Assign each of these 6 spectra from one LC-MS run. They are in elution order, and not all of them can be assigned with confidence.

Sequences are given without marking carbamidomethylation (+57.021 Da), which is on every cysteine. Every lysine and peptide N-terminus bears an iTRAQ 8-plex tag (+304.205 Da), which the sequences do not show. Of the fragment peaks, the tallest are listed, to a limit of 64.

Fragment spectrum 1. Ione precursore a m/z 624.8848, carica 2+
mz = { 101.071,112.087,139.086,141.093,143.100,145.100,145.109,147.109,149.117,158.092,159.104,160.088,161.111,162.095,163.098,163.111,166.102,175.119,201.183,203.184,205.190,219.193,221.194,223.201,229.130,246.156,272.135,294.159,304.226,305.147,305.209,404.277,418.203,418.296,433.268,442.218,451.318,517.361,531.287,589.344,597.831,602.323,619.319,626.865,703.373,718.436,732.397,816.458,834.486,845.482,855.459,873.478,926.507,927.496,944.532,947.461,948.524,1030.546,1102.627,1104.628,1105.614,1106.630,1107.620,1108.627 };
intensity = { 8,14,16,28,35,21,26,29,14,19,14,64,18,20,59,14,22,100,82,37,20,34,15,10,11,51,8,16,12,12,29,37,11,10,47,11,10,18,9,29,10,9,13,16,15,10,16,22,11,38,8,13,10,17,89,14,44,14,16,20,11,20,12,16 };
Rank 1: VLLTQTNR, probability 0.60
Fragment ions: imm. Q at 101.07, imm. R-NH3 at 112.09, y1-NH3 at 158.09, y1 at 175.12, y2-NH3 at 272.14, cleaved tag at 305.21, b1 at 404.28, b2 at 517.36, y5 at 619.32, y6 at 732.40, y7 at 845.48

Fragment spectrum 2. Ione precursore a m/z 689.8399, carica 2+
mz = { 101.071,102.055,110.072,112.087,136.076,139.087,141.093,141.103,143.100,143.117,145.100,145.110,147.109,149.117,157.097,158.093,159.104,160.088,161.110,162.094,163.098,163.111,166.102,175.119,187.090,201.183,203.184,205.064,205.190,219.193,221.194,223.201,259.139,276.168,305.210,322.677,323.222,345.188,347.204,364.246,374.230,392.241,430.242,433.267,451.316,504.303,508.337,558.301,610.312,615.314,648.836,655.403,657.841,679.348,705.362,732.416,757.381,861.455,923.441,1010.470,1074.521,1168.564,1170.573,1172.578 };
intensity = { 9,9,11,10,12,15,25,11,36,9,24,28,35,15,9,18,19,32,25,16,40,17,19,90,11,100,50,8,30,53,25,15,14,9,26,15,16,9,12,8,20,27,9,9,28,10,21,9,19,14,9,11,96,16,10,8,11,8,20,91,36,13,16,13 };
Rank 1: SSMFQM[+15.9949]ATR, probability 0.90
Precursor mass error: -2.5 ppm
Taxon: Microcystis aeruginosa
Order not shown by the fragments: S2-M3, Q5-M6
Fragment ions: imm. Q at 101.07, imm. R-NH3 at 112.09, y1-NH3 at 158.09, y1 at 175.12, y2-NH3 at 259.14, y2 at 276.17, cleaved tag at 305.21, y3 at 347.20, a1 at 364.25, b1 at 392.24, y4-CH4SO at 430.24, y5-CH4SO at 558.30, b3 at 610.31, precursor-CH4SO²⁺ at 657.84, y6-CH4SO at 705.36, b4 at 757.38, y8-CH4SO at 923.44

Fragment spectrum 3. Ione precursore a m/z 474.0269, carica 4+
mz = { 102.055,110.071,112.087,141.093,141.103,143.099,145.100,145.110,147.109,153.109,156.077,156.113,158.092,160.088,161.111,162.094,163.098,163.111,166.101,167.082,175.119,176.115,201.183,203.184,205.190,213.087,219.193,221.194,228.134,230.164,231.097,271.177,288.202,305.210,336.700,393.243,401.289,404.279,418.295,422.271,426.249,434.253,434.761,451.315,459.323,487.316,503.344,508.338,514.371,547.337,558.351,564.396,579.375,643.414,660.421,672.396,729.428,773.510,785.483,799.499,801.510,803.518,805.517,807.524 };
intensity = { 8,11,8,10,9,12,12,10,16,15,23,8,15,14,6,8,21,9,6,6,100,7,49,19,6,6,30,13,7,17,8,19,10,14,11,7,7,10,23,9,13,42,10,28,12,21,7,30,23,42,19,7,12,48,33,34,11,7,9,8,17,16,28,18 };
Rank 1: none found

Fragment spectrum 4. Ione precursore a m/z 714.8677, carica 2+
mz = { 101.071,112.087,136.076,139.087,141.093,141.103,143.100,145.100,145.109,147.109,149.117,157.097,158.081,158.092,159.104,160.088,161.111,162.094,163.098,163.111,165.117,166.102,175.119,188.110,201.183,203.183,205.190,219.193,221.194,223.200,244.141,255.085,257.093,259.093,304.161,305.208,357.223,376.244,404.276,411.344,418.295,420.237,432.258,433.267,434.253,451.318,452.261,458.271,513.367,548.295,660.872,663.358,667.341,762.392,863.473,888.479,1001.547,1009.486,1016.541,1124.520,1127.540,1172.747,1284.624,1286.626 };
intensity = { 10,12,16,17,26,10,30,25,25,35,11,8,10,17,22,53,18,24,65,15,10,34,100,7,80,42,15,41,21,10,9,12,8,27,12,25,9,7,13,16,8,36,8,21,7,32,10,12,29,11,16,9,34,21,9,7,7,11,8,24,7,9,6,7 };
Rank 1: DQVDYLTDR, probability 0.45
Fragment ions: imm. Q at 101.07, imm. R-NH3 at 112.09, imm. Y at 136.08, y1-NH3 at 158.09, y1 at 175.12, b1 at 420.24, b2 at 548.30, y5 at 667.34, b4 at 762.39, y8 at 1009.49

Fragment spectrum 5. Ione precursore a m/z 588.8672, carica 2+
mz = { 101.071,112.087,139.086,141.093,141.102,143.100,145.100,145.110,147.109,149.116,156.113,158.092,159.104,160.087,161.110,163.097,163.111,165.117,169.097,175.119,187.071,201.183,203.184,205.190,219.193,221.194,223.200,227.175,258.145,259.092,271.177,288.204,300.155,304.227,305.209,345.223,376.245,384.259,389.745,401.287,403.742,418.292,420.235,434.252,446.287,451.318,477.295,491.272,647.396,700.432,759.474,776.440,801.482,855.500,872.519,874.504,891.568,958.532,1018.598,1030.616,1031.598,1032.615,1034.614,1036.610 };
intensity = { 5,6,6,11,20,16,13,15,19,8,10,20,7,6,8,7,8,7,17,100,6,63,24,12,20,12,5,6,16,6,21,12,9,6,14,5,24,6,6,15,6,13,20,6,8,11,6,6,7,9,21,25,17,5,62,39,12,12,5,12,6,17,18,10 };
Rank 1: ATLGEIIR, probability 0.85
Precursor mass error: +1.5 ppm
Taxon: Microcystis aeruginosa
Order not shown by the fragments: L3-G4
Fragment ions: imm. R-NH3 at 112.09, y1-NH3 at 158.09, y1 at 175.12, y2-NH3 at 271.18, y2 at 288.20, LGE internal at 300.16, cleaved tag at 305.21, b1 at 376.25, y3-NH3 at 384.26, y3 at 401.29, b2 at 477.30, b4 at 647.40, y6 at 700.43, b5 at 776.44, y7 at 801.48

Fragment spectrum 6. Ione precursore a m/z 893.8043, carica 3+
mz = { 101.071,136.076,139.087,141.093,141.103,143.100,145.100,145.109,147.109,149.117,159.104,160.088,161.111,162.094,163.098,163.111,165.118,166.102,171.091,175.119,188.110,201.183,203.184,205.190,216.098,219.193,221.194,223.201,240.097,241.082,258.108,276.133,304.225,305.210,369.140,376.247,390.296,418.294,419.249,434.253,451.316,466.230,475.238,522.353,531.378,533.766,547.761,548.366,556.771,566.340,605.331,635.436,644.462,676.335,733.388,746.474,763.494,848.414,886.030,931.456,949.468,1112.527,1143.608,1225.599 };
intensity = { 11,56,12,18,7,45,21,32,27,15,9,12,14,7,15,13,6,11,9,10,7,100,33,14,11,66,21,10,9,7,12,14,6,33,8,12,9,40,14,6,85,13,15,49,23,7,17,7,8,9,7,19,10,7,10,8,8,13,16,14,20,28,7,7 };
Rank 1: no peptide assigned

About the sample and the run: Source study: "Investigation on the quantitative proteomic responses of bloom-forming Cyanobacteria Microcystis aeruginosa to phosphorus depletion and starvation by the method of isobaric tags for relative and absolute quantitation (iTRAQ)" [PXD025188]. Material from Microcystis aeruginosa was analysed. Cells ground in liquid nitrogen, TCA/acetone precipitation, SDT lysis, FASP trypsin digestion, 8-plex iTRAQ labelling, pooled, SCX fractionation into 15 fractions, C18 nanoLC-MS/MS (60 min) on Q Exactive, positive mode, top-10 HCD. Experimental condition: strain: FACHB-905; material: cells; medium: BG-11 with varied phosphorus; time: 7 days; mixed conditions: phosphorus 5.4 mg/L (2 replicates), 0.054 mg/L (3 replicates), 0 mg/L (3 replicates); fraction: SCX fraction 5. Digestion was done with trypsin. How were the spectra acquired? On Q Exactive HF, using HCD.